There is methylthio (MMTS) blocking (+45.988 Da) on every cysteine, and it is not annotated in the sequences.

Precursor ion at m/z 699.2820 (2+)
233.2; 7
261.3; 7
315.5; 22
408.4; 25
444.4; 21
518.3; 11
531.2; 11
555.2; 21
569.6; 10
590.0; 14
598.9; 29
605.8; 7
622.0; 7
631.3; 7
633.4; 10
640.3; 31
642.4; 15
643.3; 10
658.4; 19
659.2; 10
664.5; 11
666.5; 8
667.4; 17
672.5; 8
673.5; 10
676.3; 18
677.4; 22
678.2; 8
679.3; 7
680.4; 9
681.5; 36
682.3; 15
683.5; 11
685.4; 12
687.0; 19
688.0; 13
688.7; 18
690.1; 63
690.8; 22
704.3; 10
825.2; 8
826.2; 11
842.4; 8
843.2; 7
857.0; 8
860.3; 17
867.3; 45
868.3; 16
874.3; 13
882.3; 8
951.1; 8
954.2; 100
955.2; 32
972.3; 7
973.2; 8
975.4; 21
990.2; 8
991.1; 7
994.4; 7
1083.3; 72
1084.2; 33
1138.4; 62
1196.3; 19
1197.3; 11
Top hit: NSLESYCFNM[Oxidation]K (high, 99%)
Mods: oxidation on M10; Error: +2.4 ppm; Share of listed intensity explained: 46%; Residues whose order the peaks leave open: N9-K11
Ions assigned: 954.2 = y(7), 1083.3 = y(8), 690.1 = parent-H2O^2+, 867.3 = y(6), 1084.2 = y(8) isotope, 955.2 = y(7) isotope, 598.9 = y(9)^2+, 555.2 = y(4), 1196.3 = y(9), 676.3 = b(6)-H2O, 868.3 = y(6) isotope, 642.4 = y(10)^2+, 531.2 = b(5), 1197.3 = y(9) isotope, 826.2 = b(7)-NH3, 704.3 = y(5), 990.2 = b(8), 973.2 = b(8)-NH3, 825.2 = b(7)-H2O, 972.3 = b(8)-H2O

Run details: Sample from Bemisia tabaci. Whole-body proteomes of nine laboratory-reared whitefly populations from two cryptic species (MEAM1 and MED) differing in their ability to transmit Tomato yellow leaf curl virus were compared. The aim was to find insect and bacterial symbiont proteins associated with efficient virus transmission, with three biological and three technical replicates per population. Experimental condition: material: whole adult insects; medium: cotton seedlings. Protein digestion was performed with trypsin. Acquisition was done on LTQ Orbitrap Velos. MS2 resolution: low (0.5 m/z tolerance).